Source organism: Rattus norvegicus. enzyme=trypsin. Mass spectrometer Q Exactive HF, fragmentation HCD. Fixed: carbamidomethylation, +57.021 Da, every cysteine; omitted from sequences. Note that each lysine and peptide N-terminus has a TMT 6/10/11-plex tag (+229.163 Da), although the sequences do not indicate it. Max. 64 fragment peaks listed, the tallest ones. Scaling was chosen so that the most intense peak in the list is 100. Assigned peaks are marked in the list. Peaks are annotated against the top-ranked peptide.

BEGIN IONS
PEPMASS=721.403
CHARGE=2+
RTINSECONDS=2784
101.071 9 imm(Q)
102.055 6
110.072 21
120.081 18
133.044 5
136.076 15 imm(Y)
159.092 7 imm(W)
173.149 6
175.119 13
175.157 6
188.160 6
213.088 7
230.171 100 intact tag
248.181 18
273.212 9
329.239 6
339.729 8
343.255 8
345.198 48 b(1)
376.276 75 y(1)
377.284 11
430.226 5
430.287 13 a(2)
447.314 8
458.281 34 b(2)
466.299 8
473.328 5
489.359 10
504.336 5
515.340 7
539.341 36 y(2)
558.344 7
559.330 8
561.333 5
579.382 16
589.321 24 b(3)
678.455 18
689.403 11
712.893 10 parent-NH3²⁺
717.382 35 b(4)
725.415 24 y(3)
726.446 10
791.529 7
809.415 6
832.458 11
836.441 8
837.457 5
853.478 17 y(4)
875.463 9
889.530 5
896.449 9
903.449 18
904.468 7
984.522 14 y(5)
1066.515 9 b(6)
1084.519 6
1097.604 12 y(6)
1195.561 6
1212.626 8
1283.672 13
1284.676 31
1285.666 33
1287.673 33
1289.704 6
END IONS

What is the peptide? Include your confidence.
DLMQWYK, probability 0.99

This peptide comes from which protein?
Serine/threonine-protein phosphatase 5 (Ppp5c, P53042), residues 193 to 199; it is shared, with other genes numbering 1.

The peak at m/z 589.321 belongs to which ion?
The m/z 589.321 peak is b(3), meaning the first 3 residues (DLM), charge 1+.

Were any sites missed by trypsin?
No.